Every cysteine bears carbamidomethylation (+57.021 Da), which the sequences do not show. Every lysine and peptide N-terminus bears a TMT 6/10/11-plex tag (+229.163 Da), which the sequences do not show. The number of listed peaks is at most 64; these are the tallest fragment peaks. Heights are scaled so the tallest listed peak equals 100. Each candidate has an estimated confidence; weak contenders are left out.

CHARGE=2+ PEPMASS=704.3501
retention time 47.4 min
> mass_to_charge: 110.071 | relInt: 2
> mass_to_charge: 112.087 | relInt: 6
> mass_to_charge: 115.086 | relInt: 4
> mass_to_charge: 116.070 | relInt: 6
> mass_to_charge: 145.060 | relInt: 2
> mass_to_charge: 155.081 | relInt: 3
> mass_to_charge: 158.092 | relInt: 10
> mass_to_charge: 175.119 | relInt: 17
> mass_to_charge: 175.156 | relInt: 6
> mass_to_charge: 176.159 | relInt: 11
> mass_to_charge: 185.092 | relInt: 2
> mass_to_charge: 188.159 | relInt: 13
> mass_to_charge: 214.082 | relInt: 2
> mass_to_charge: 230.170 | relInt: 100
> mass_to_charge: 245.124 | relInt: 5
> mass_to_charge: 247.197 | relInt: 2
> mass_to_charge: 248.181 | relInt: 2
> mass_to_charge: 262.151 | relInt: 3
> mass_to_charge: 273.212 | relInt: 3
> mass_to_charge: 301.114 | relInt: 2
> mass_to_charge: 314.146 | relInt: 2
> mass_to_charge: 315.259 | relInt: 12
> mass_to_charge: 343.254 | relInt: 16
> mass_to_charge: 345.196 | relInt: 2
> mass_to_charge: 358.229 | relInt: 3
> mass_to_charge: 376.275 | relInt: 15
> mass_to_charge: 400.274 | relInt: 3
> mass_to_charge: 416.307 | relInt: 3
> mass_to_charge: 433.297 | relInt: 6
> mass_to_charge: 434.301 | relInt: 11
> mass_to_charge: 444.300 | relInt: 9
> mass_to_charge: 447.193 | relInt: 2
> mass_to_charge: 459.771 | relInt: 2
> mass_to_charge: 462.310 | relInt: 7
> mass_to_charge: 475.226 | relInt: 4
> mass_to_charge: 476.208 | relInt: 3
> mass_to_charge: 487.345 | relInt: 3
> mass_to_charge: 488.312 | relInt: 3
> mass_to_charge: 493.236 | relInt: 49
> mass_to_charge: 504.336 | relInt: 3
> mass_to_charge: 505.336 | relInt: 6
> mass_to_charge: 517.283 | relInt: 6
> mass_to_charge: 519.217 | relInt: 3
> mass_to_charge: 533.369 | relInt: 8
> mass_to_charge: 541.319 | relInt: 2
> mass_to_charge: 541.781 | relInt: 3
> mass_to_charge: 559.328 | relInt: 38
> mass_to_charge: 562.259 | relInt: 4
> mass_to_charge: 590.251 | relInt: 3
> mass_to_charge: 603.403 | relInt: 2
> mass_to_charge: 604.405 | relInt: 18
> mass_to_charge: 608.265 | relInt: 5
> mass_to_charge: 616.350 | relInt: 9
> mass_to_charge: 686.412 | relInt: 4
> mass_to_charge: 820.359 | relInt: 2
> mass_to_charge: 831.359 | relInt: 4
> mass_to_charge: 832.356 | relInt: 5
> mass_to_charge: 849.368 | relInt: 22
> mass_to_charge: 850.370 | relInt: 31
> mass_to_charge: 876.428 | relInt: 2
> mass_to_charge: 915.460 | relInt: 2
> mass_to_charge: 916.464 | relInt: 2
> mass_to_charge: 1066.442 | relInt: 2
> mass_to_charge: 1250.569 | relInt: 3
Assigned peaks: Imm-R-NH3 (112.087) | internal-GS (145.060) | internal-GP (155.081) | y1-NH3 (158.092) | y1 (175.119) | internal-PS (185.092) | whole tag (230.170) | y2-NH3 (245.124) | y2 (262.151) | a1 (315.259) | b1 (343.254) | a2 (416.307) | b2 (444.300) | y5-H2O (475.226) | y5-NH3 (476.208) | y5 (493.236) | b3-H2O (541.319) | b3 (559.328) | y6-H2O (590.251) | y6 (608.265) | b4 (616.350) | y9-H2O (831.359) | y9 (849.368) | b7 (915.460) | b7 isotope (916.464)
Candidate: LTN[Deamidated]GPSN[Deamidated]GSSSR [confident]
Chemical formula: C53[13C]4H95N16[15N]O24; Intensity explained: 61%; Backbone bonds with an ion: 8 of 11; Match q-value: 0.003; Taxon: Homo sapiens; Neutral mass: 1406.686 Da; Stretches of unproven order: P5-S6, G8-S10

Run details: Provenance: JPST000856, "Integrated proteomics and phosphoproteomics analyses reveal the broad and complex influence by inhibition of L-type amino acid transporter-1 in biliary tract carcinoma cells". Organism: Homo sapiens. The sample: strain: KKU-213; material: biliary tract cancer cells; extract: whole proteome. Digestion was done with trypsin. MS/MS acquired on Q Exactive.